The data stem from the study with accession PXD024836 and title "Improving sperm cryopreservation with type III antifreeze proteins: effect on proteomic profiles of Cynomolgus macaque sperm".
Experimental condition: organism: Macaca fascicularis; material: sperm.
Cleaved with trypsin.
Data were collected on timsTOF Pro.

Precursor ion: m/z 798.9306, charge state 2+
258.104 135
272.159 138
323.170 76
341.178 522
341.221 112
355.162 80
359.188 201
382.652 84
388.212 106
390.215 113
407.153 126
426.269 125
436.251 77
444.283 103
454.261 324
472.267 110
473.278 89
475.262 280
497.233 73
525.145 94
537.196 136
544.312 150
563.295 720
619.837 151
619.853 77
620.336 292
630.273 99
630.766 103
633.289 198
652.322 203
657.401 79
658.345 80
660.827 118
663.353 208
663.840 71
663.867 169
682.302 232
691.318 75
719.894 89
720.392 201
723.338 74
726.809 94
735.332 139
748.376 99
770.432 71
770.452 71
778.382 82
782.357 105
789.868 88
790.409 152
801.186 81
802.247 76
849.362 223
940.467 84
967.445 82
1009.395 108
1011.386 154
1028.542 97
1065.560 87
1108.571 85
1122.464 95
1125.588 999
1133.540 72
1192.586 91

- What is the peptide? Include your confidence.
  1. SALSLPNQELRPGSK [99%]

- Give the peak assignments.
  388.212 (y4) | 544.312 (y5) | 657.401 (y6) | 1028.542 (y9) | 1125.588 (y10) | 563.295 (y10²⁺) | 619.853 (y11²⁺) | 663.353 (y12²⁺) | 719.894 (y13²⁺) | 272.159 (b3) | 359.188 (b4) | 472.267 (b5) | 940.467 (b9) | 1108.571 (y10-NH3) | 341.178 (b4-H2O) | 454.261 (b5-H2O) | 790.409 (precursor-NH3²⁺) | 258.104 (int QE)